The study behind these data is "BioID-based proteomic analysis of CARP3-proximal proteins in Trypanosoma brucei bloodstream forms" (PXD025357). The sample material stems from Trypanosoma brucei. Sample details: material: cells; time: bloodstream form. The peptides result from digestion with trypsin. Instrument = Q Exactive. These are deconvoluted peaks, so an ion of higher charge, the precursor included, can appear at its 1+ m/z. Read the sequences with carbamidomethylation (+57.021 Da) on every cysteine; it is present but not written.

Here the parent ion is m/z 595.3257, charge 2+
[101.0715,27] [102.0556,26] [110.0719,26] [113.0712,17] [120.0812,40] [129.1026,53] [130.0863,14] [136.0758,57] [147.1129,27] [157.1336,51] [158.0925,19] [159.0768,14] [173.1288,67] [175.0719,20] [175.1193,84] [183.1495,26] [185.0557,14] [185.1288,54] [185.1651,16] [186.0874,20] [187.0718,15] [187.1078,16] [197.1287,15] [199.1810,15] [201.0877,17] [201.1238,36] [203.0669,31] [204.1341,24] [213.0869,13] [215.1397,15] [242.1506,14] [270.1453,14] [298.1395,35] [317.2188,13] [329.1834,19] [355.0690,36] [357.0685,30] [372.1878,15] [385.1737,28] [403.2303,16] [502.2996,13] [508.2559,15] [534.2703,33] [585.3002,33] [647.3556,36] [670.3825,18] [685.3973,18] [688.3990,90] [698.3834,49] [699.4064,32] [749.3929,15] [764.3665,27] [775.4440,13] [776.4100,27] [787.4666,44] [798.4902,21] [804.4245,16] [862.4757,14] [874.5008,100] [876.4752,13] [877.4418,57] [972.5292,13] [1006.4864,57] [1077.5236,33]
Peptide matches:
1) DSLSVSVNALGK [99%]
Mods: none
Monoisotopic mass: 1188.6350 Da
Precursor mass error: +1.5 ppm
Cleavages seen: 8 of 11
Taxon: Trypanosoma brucei
Measured neutral mass: 1188.637 Da
Residues the ladder does not order: D1-S2, S6-V7, N8-A9
Annotation: y_1 = 147.1129, y_2 = 204.1341, y_3 = 317.2188, y_5 = 502.2996, y_7 = 688.3990, y_8 = 787.4666, y_9 = 874.5008, b_2 = 203.0669, y_1-H2O = 129.1026, y_1-NH3 = 130.0863, y_2-NH3 = 187.1078, y_7-H2O = 670.3825, b_2-H2O = 185.0557, b_3-H2O = 298.1395, b_4-H2O = 385.1737, a_2 = 175.0719, internal ALG = 242.1506, internal SVNA = 372.1878